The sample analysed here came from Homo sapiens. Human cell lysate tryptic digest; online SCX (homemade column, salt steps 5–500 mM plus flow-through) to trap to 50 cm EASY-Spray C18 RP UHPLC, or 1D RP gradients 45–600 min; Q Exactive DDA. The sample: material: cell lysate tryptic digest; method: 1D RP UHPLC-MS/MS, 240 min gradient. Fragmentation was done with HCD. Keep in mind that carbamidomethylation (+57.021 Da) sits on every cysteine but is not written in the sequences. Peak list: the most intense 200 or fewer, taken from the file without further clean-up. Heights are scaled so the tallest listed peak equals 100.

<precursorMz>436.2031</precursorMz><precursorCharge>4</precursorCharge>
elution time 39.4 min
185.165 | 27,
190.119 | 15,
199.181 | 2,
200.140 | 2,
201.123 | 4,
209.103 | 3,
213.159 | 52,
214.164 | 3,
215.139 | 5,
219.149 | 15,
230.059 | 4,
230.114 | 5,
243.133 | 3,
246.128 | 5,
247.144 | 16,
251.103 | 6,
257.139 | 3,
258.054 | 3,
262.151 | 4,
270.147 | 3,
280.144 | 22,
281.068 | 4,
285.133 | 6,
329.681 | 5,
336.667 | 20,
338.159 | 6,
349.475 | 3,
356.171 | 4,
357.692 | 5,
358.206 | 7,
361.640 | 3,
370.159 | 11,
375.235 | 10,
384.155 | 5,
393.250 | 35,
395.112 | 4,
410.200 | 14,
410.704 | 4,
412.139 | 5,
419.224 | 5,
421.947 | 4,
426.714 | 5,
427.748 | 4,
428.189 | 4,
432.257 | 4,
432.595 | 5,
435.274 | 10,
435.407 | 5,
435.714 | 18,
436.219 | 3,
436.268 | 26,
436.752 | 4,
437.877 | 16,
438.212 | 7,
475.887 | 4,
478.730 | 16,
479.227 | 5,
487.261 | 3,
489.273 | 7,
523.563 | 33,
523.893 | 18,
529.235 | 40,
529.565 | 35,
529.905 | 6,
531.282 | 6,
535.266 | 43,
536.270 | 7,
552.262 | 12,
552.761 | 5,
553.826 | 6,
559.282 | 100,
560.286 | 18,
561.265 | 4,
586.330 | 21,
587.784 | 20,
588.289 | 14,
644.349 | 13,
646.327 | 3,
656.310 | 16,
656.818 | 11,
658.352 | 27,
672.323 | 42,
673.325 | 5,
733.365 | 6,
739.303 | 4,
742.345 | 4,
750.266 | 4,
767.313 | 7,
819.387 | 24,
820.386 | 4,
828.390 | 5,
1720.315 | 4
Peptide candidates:
1. GVCNHAFHFHCISR, 0.99
Mods: only the fixed ones | Mass error: +6.2 ppm | Explained intensity: 37% | Cleavages seen: 12 of 13 | Protein's organism: Homo sapiens
Ions assigned: 262.151 y(2), 336.667 y(5)^2, 356.171 int. HAF, 358.206 y(3)-NH3, 375.235 y(3), 410.200 y(6)^2, 410.704 y(6)^2 isotope, 412.139 int. CNH, 421.947 y(13)^4, 437.877 y(10)^3, 438.212 y(10)^3 isotope, 475.887 y(11)^3, 478.730 y(7)^2, 479.227 y(7)^2 isotope, 529.235 y(12)^3, 529.565 y(12)^3 isotope, 535.266 y(4), 536.270 y(4) isotope, 552.262 y(8)^2, 552.761 y(8)^2 isotope, 587.784 y(9)^2, 588.289 y(9)^2 isotope, 656.310 y(10)^2, 656.818 y(10)^2 isotope, 672.323 y(5), 673.325 y(5) isotope, 819.387 y(6), 820.386 y(6) isotope